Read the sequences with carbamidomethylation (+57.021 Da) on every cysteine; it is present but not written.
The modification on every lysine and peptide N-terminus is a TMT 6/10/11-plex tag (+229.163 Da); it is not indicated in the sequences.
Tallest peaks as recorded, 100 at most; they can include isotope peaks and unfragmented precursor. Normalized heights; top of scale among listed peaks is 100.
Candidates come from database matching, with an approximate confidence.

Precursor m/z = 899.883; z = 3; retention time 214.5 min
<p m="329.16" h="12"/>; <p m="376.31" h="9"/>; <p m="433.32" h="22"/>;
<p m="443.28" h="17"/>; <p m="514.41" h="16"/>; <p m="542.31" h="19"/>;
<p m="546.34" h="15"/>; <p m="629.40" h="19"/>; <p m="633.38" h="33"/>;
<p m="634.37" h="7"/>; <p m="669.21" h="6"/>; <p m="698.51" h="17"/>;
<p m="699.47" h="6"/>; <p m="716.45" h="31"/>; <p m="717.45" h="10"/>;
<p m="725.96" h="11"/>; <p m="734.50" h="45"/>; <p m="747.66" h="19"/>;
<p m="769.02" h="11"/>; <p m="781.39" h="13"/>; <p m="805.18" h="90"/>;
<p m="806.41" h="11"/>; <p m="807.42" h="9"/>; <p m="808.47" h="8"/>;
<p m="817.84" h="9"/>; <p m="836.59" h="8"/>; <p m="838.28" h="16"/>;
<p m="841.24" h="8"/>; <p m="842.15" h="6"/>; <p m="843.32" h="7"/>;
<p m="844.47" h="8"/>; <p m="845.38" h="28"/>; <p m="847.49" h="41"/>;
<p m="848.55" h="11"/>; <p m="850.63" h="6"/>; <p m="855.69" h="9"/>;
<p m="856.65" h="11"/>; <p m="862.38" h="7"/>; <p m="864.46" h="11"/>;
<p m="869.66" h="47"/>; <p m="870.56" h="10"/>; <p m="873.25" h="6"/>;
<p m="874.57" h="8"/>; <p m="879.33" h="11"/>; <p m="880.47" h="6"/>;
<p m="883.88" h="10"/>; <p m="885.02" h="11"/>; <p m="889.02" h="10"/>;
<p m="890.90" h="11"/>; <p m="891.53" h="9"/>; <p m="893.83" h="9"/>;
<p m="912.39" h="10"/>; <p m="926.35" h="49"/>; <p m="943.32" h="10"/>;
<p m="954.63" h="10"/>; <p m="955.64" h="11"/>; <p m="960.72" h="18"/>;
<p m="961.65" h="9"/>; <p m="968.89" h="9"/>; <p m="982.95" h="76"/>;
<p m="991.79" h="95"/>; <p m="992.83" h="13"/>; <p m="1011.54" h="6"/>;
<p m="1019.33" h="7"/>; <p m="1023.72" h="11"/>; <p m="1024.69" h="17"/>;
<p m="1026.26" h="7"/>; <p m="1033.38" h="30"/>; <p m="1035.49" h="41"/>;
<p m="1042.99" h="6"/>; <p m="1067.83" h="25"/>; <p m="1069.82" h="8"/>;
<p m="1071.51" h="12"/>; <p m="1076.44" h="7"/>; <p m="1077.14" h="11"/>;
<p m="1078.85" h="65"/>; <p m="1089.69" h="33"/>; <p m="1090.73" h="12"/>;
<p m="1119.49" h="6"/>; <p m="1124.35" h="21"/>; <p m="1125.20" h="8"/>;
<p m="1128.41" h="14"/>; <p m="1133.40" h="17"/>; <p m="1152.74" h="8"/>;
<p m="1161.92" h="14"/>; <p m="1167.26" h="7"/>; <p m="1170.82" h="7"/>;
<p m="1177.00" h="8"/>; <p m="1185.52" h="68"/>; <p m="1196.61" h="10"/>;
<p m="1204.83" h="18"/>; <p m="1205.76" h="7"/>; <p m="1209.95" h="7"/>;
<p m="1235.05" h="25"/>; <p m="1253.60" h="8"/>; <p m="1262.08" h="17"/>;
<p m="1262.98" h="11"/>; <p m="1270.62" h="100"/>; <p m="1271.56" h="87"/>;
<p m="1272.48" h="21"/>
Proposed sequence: VNVSSPPLLKDELLTSLGK [0.99]
Elemental formula: C114[13C]12H216N25[15N]3O35
Theoretical neutral mass: 2696.6297 Da
Explained intensity: 58%
Stretches of unproven order: P7-L8, L9-K10
Labelled peaks: 991.79 y14^2+ | 805.18 b11^2+ | 982.95 b14^2+ | 1185.52 y18^2+ | 1078.85 y16^2+ | 926.35 b13^2+ | 869.66 b12^2+ | 734.50 y5 | 847.49 y6 | 1035.49 y15^2+ | 1089.69 y8 | 633.38 y4 | 716.45 b5 | 1033.38 b15^2+ | 1067.83 b16-H2O^2+ | 433.32 y2 | 1124.35 b17-H2O^2+ | 542.31 b3 | 629.40 b4 | 747.66 b10^2+ | 960.72 y7 | 1204.83 y9 | 1133.40 b17^2+ | 443.28 b2 | 838.28 y11^2+ | 514.41 a3 | 546.34 y3 | 1161.92 b18^2+ | 1128.41 y17^2+ | 329.16 b1 | 1090.73 y8 isotope | 848.55 y6 isotope | 943.32 y13^2+ | 961.65 y7 isotope | 376.31 y1 | 1152.74 b18-H2O^2+ | 1026.26 y15-H2O^2+ | 1205.76 y9 isotope | 634.37 y4 isotope

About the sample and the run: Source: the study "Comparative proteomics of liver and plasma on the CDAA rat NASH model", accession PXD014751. Origin (species): Rattus norvegicus. Sample details: strain: Han Wistar (RjHan:WI); time: 12 weeks on diet; diet: CDAA and CSAA animals mixed in one TMT plex. The digesting enzyme was trypsin. The fragmentation method was CID, and the measurements were made on Orbitrap Fusion Lumos. Fragments were measured at unit resolution, so match them within 0.5 m/z.